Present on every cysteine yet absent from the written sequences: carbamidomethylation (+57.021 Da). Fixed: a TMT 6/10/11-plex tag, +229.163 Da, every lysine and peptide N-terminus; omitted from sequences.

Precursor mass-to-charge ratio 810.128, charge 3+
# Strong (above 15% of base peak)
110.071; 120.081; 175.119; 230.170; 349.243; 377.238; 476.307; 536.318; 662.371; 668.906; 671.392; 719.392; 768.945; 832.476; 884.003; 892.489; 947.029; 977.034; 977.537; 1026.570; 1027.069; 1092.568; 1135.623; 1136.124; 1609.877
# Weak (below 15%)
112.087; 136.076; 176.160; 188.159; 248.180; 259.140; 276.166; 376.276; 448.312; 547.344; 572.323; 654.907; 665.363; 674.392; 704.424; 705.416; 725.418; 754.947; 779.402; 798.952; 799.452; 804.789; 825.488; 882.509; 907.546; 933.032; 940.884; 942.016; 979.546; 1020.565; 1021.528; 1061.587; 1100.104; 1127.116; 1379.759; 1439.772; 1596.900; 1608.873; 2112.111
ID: FVADGIFKAELNEFLTR 99%
PTMs: only the fixed ones; Intensity explained: 69%; Bond coverage: 16 of 16; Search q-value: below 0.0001; Species: Mus musculus; Order not fixed by the main ion series: none
Annotation:
112.087: immonium R-NH3
120.081: immonium F
175.119: y1
230.170: intact tag
259.140: y2-NH3
276.166: y2
349.243: a1
377.238: b1
448.312: a2
476.307: b2
536.318: y4
547.344: b3
662.371: b4
665.363: y5
668.906: b8++
704.424: b9++
705.416: internal FKAE
719.392: b5
725.418: y10++
768.945: b10++
779.402: y6
798.952: y11++
799.452: y11++ isotope
825.488: b11++
832.476: b6
882.509: b12++
884.003: y13++
892.489: y7
947.029: b13++
977.034: y15++
977.537: y15++ isotope
979.546: b7
1020.565: b14++
1021.528: y8
1026.570: y16++
1027.069: y16++ isotope
1092.568: y9
1596.900: y11

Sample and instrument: The sample is from Mus musculus. Enzyme used for proteolysis: trypsin. Peptides were fragmented with HCD and the spectra were recorded on Orbitrap Exploris 240.